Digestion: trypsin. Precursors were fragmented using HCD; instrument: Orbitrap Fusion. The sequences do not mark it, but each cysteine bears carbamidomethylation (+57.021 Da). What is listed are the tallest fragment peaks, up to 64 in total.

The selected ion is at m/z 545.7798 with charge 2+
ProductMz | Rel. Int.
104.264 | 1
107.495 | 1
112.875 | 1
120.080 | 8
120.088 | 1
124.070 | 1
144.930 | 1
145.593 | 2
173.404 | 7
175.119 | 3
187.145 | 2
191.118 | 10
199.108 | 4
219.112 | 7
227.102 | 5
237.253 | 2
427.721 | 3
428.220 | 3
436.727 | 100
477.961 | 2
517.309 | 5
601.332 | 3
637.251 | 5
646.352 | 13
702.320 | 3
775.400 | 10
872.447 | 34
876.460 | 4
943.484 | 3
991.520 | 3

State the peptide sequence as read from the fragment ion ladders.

Given a precursor m/z of 545.7798 and a charge of 2+, the neutral mass equals 1089.545 Da.

y series from the C-terminal end, starting value H2O + H+ (19.018):
y1 175.119: +156.101 = R
y ion 517.309: +342.190 = a gap that could be R + W
y ion 646.352: +129.043 = E
y ion 775.400: +129.048 = E
y ion 872.447: +97.047 = P
y ion 943.484: +71.037 = A
The gap from the last y ion to the whole peptide (MH+) is 147.07, which corresponds to F

That gives FAPEE[342.190 Da]R; these steps do not settle the rest.

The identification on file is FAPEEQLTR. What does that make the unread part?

The gap of 342.190 is QLT, calculated 342.190.
Its calculated mass is 1089.545 Da, and the precursor gives 1089.545.

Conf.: 99%
Peak annotations: y7++ (436.727), y7+ (872.447), y5+ (646.352), a2+ (191.118), y6+ (775.400), imm. F (120.080), b2+ (219.112), int PE (227.102), y4+ (517.309), int PE-CO (199.108), y7-H2O++ isotope (428.220), y1+ (175.119), y8+ (943.484), y7-H2O++ (427.721)